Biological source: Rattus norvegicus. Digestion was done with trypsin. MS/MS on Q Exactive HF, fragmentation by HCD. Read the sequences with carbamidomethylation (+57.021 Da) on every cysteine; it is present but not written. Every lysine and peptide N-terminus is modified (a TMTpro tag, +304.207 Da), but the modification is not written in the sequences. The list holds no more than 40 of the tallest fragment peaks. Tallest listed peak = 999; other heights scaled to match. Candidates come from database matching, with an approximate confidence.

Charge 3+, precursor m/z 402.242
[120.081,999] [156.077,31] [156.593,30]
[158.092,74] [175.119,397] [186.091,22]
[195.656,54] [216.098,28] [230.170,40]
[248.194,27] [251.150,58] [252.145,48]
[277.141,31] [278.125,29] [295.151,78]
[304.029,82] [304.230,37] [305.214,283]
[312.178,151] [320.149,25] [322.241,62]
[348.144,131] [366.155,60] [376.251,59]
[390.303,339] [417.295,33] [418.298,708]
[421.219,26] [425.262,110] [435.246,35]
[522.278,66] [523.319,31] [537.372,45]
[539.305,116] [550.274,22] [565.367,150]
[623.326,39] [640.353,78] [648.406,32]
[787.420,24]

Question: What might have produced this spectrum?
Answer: IFTNLHR
Estimated confidence: 0.99
Competing matches: none found

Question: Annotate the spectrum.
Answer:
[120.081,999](imm(F)) [156.077,31](unknown) [156.593,30](y2++)
[158.092,74](y1-NH3) [175.119,397](y1) [186.091,22](unknown)
[195.656,54](unknown) [216.098,28](internal TN) [230.170,40](unknown)
[248.194,27](unknown) [251.150,58](internal LH) [252.145,48](unknown)
[277.141,31](unknown) [278.125,29](unknown) [295.151,78](y2-NH3)
[304.029,82](unknown) [304.230,37](unknown) [305.214,283](cleaved tag)
[312.178,151](y2) [320.149,25](unknown) [322.241,62](unknown)
[348.144,131](unknown) [366.155,60](unknown) [376.251,59](unknown)
[390.303,339](a1) [417.295,33](unknown) [418.298,708](b1)
[421.219,26](unknown) [425.262,110](y3) [435.246,35](unknown)
[522.278,66](y4-NH3) [523.319,31](unknown) [537.372,45](a2)
[539.305,116](y4) [550.274,22](unknown) [565.367,150](b2)
[623.326,39](y5-NH3) [640.353,78](y5) [648.406,32](b3-H2O)
[787.420,24](y6)